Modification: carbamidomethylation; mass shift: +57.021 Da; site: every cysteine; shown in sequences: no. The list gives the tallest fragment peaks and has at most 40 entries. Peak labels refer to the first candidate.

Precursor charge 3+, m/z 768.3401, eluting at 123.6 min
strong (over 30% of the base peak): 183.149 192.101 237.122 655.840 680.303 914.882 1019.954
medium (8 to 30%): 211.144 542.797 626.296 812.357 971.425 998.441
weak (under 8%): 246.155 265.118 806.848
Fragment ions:
m/z 246.155: y2
m/z 626.296: y6
m/z 812.357: y8
m/z 998.441: y9
m/z 806.848: y14++
m/z 914.882: y16++
m/z 971.425: y17++
m/z 1019.954: y18++
m/z 680.303: y18+++
m/z 265.118: b2
m/z 237.122: a2
m/z 183.149: PI-CO internal
m/z 211.144: PI internal
Assignment: YTPISEADYQHWADGHGEAR - 0.90
Mass error: -2.4 ppm | Share of listed intensity explained: 76% | Cleavages seen: 8 of 19 | Source protein: Phosphoserine phosphatase (serB, Q88DB8) | Location: 89-108 | Neutral mass: 2301.998 Da | Order not shown by the fragments: Y1-T2, S5-E6, A7-H11, A13-D14, G15-E18, A19-R20

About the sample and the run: Organism of origin: Pseudomonas putida KT2440. Conditions of this sample: strain: PaW85 (KT2440 isogenic); material: whole cells; genotype: rluA deletion; medium: M9 glucose + casamino acids; time: mid-log phase. Protease for the digest: trypsin. The spectra were recorded on LTQ Orbitrap XL.